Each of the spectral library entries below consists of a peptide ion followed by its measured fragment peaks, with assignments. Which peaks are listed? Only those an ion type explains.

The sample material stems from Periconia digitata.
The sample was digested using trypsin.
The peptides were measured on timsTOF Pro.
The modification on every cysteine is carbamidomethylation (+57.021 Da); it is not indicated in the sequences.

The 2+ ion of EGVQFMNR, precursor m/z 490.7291
851.415|0.125 [y7];834.385|0.019 [y7-17];794.391|0.215 [y6];695.322|1.000 [y5];678.296|0.507 [y5-17];567.265|0.854 [y4];561.262|0.018 [b5];550.236|0.077 [y4-17];
543.249|0.038 [b5-18];420.198|0.296 [y3];414.194|0.015 [b4];403.168|0.024 [y3-17];396.183|0.087 [b4-18];348.169|0.013 [y5(2+)];289.158|0.096 [y2];272.129|0.015 [y2-17];
268.125|0.037 [b3-18]
Match probability: 0.99

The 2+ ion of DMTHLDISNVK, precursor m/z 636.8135
1272.622|1.000 [precursor];1126.517|0.023 [b10];1027.447|0.038 [b9];1026.550|0.068 [y9];1009.437|0.011 [b9-18];925.497|0.106 [y8];913.406|0.012 [b8];895.389|0.015 [b8-18];
826.370|0.031 [b7];788.443|0.061 [y7];713.285|0.045 [b6];675.358|0.058 [y6];598.260|0.027 [b5];560.328|0.018 [y5];485.173|0.017 [b4]
Match probability: 0.99

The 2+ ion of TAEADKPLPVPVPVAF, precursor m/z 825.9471
1650.906|1.000 [precursor];1414.786|0.282 [b14];1349.769|0.028 [y13];1315.720|0.089 [b13];1218.664|0.926 [b12];1200.650|0.035 [b12-18];1035.626|0.131 [y10];1022.549|0.700 [b10];
923.472|0.037 [b9];817.441|0.050 [precursor-17(2+)];743.425|0.065 [b15(2+)];734.914|0.023 [b15-17(2+)];675.387|0.040 [y13(2+)];629.365|0.301 [y6];616.291|0.079 [b6];603.380|0.048 [internal PLPVPV];
600.826|0.025 [b12-18(2+)];532.311|0.034 [y5];488.196|0.047 [b5];464.284|0.044 [internal PVPVA];433.241|0.721 [y4];393.245|0.031 [internal PVPV]
Match probability: 0.99

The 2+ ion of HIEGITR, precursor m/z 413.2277
688.391|1.000 [y6];575.308|0.814 [y5];558.285|0.020 [y5-17];446.267|0.185 [y4];437.217|0.035 [b4];362.179|0.063 [b3-18];259.136|0.030 [y2-17];223.152|0.087 [a2]
Match probability: 0.98